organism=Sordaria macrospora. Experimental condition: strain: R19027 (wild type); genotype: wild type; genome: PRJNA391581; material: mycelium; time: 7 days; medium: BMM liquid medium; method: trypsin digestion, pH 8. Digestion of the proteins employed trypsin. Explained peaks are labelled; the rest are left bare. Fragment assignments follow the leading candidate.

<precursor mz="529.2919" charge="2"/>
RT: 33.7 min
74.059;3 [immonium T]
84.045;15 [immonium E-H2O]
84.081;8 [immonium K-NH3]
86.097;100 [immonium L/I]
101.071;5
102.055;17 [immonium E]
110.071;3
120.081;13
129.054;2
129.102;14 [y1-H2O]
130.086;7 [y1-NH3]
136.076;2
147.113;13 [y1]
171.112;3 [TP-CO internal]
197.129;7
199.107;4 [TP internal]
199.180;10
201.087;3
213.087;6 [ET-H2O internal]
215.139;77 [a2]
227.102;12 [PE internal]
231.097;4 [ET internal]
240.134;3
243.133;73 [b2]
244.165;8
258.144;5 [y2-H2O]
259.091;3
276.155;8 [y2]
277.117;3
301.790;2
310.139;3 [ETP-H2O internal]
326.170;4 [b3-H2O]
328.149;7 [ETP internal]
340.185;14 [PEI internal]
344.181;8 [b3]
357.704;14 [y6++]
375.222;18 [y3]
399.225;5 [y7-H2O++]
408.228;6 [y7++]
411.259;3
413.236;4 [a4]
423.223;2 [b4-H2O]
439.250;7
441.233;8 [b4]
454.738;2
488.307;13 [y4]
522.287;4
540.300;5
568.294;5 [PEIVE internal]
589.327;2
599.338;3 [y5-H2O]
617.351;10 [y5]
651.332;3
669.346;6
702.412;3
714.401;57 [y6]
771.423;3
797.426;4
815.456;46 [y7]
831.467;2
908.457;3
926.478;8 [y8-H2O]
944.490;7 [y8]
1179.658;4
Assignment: LETPEIVEK [99%]
Modifications: none; Molecular formula: C47H80N10O17; Theoretical neutral mass: 1056.5703 Da; Matched intensity: 84%; Bonds covered: 8 of 8; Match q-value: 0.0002; From protein: glycine--tRNA ligase (SMACR_08842, A0A8S8ZGD1); Location: 480-488; Precursor neutral mass: 1056.569 Da; Order taken from the database: none